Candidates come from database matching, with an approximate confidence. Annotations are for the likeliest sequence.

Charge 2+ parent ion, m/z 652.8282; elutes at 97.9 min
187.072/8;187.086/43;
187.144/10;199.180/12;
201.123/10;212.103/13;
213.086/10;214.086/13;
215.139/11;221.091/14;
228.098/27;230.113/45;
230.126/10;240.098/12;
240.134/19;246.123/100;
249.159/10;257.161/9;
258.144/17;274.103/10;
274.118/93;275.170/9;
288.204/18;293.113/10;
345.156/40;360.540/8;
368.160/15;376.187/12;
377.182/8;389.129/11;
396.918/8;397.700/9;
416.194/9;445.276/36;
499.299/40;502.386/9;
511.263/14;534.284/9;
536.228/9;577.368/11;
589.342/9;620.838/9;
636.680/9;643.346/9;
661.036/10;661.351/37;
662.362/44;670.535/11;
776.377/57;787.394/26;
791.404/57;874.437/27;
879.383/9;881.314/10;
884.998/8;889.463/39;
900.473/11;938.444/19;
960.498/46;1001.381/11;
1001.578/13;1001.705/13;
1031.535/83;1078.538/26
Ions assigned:
  275.170 y(2) +QK
  445.276 y(4) +GL
  661.351 y(6) +SE
  776.377 y(7) +D
  889.463 y(8) +L
  960.498 y(9) +A
  1031.535 y(10) +A
  274.118 b(2) +SW
  345.156 b(3) +A
  416.194 b(4) +A
  257.161 y(2)-H2O
  258.144 y(2)-NH3
  643.346 y(6)-H2O
  511.263 b(5)-H2O
  246.123 a(2)
  187.072 internal EG
  274.103 internal SEG
  389.129 internal DSEG
Ranked matches: {"SWAALDSEGLQK": 0.99}
Monoisotopic mass: 1303.6408 Da
Error: +0.8 ppm
Bonds covered: 7 of 11
Source protein: Oxidoreductase, FAD-binding (CT0565, Q8KEW7)
Observed mass: 1303.642 Da
Stretches of unproven order: S1-W2, S7-E8, G9-L10, Q11-K12
Probable second peptide in the scan: YGFM(ox)EYPNIR, 2+, precursor 653.30. Ions: b(2) 221.091, y(2) 288.204, b(3) 368.160, y(4) 499.299, y(5) 662.362, y(6) 791.404, y(7) 938.444

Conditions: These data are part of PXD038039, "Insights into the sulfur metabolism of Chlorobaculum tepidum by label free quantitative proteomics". The sample analysed here came from Chlorobaculum tepidum TLS. Experimental condition: material: whole cell lysate; time: 20 hours post incubation. Proteins were digested with trypsin. MS2 fragmentation method: HCD.